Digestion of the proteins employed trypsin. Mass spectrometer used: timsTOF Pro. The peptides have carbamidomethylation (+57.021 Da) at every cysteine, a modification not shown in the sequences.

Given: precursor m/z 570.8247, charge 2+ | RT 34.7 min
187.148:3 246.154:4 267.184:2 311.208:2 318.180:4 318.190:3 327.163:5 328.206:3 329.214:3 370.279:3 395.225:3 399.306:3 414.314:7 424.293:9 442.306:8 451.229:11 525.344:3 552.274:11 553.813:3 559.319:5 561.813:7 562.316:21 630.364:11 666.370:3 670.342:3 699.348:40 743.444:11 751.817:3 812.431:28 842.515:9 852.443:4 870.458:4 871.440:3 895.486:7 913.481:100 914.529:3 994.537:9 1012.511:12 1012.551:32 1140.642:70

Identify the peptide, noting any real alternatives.
KVTIFTFER [near certain]

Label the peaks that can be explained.
311.208  b3-H2O
329.214  b3
424.293  b4-H2O
442.306  b4
451.229  y3
552.274  y4
561.813  prec-H2O²⁺
562.316  prec-NH3²⁺
699.348  y5
812.431  y6
913.481  y7
994.537  y8-H2O
1012.551  y8
1140.642  prec

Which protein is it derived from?
DUF2939 domain-containing protein (CCNA_02608, A0A0H3CA78), residues 164 to 172.